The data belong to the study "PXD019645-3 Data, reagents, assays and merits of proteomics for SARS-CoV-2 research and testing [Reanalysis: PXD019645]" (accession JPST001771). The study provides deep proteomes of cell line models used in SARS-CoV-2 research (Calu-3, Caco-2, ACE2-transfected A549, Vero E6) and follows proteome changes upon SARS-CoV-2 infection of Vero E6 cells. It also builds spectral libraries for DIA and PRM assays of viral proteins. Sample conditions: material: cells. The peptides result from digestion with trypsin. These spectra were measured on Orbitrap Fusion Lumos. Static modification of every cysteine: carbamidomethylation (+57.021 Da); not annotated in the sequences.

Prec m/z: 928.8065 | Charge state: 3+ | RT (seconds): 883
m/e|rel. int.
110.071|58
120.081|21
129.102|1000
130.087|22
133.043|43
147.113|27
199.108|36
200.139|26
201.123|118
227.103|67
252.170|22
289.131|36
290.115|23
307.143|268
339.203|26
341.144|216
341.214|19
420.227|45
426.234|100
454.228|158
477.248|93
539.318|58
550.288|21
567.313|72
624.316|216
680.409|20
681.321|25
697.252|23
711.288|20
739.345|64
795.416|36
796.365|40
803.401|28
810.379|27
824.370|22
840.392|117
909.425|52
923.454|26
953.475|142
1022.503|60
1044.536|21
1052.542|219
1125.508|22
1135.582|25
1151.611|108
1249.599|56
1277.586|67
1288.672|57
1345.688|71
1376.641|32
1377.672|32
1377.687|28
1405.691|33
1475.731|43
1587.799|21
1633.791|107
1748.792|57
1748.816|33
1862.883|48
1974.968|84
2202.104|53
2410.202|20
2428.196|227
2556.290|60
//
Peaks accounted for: y1-H2O = 129.10 | y2 = 307.14 | y21 = 2428.20 | y9 = 1052.54 | y5 = 624.32 | int PEN = 341.14 | int PENI = 454.23 | y8 = 953.48 | a2 = 201.12 | y7 = 840.39 | b14 = 1633.79 | y4 = 477.25 | y17 = 1974.97 | b10-H2O^2 = 567.31 | y12 = 1345.69 | int PE = 227.10 | y6 = 739.35 | y22 = 2556.29 | imm(H) = 110.07 | y11 = 1288.67 | y19 = 2202.10 | y3 = 420.23 | imm(C(cam)) = 133.04 | y2-H2O = 289.13 | int PE-CO = 199.11 | y15 = 1748.82 | y1 = 147.11 | b3-H2O = 339.20 | y2-NH3 = 290.12 | y1-NH3 = 130.09 | imm(F) = 120.08 | y18^2 = 1044.54 | y21-H2O = 2410.20
Best hit: DLKPENILLDCQGHVVLTDFGLCK
Confidence: 99%
Mods: only the fixed ones
Formula: C122H198N32O38S2
Calculated mass: 2783.3986 Da
Matched intensity: 76%
Bond coverage: 18 of 23
Neutral mass: 2783.398 Da
Order not fixed by the main ion series: D1-L2, P4-E5, D10-Q12